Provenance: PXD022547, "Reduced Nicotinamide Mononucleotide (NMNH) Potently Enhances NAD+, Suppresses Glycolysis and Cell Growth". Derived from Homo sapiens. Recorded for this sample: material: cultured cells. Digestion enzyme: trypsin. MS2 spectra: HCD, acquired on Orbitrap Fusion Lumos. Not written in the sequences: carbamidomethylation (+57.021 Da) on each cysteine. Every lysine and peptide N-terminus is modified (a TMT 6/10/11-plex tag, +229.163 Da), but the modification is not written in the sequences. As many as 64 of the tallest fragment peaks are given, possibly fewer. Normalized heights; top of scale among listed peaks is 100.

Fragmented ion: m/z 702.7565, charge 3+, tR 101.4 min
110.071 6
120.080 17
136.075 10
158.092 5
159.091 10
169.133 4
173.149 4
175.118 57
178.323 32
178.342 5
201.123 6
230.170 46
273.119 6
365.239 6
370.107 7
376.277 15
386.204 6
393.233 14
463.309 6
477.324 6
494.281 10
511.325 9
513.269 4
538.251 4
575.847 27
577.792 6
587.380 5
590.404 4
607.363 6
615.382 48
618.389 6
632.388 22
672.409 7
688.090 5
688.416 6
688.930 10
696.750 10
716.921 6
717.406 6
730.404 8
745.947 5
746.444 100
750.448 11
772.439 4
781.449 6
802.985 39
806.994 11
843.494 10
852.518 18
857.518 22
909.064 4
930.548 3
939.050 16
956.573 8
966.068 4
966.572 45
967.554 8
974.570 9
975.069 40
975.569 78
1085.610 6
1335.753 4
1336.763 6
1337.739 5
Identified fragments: 175.118 = y1 +R | 615.382 = y5 | 730.404 = y6 +D | 843.494 = y7 +I | 956.573 = y8 +I | 1085.610 = y9 +E | 750.448 = y11++ +GK | 806.994 = y12++ +I | 857.518 = y13++ +T | 393.233 = b1 +Y | 494.281 = b2 +T | 607.363 = b3 +I | 511.325 = b5++ +GK | 575.847 = b6++ +E | 632.388 = b7++ +I | 688.930 = b8++ +I | 746.444 = b9++ +D | 802.985 = b10++ +L | 852.518 = b11++ +V | 909.064 = b12++ +L | 966.572 = b13++ +D | 158.092 = y1-NH3 | 273.119 = y2-NH3 | 386.204 = y3-NH3 | 365.239 = a1 | 696.750 = precursor-H2O+++ | 136.075 = imm(Y) | 230.170 = intact tag
Putative IDs:
1. YTIGKEIIDLVLDR	high
Calculated mass: 2105.2502 Da; Error: -1.2 ppm; Explained intensity: 61%; Cleavages seen: 12 of 13; Measured neutral mass: 2105.248 Da; Specificity: one end was not made by the enzyme; Stretches of unproven order: G4-K5